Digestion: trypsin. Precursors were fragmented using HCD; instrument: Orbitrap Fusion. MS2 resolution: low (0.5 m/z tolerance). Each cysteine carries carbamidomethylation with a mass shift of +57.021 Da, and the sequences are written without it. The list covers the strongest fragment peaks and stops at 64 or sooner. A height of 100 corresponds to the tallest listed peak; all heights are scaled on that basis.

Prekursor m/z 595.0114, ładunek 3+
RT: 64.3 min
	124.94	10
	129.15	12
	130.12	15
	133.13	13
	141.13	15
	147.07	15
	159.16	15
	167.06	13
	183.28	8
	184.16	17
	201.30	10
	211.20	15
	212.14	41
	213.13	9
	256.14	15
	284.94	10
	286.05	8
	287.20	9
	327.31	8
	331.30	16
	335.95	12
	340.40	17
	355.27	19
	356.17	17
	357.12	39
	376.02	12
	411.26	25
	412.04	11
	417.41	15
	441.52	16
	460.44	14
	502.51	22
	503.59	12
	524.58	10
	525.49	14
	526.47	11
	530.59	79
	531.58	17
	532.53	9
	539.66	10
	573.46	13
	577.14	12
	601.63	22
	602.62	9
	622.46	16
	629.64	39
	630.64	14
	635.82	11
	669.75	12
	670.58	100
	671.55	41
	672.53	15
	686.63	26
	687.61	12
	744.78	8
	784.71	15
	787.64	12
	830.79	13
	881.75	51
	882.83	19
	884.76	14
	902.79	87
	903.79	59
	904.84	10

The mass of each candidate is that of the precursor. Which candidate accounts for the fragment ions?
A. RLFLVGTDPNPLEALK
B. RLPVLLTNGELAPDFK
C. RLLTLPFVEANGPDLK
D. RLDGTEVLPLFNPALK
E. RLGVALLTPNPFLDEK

Final answer: A, RLFLVGTDPNPLEALK.

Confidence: 99%
Annotated peaks:
m/z 331.30: y3
m/z 335.95: y6 2+
m/z 417.41: b3
m/z 441.52: y8 2+
m/z 460.44: y4
m/z 502.51: a4
m/z 530.59: b4
m/z 531.58: b4 13C
m/z 573.46: y5
m/z 601.63: a5
m/z 629.64: b5
m/z 630.64: b5 13C
m/z 670.58: y6
m/z 671.55: y6 13C
m/z 686.63: b6
m/z 687.61: b6 13C
m/z 784.71: y7
m/z 787.64: b7
m/z 881.75: y8
m/z 882.83: y8 13C
m/z 902.79: b8
m/z 903.79: b8 13C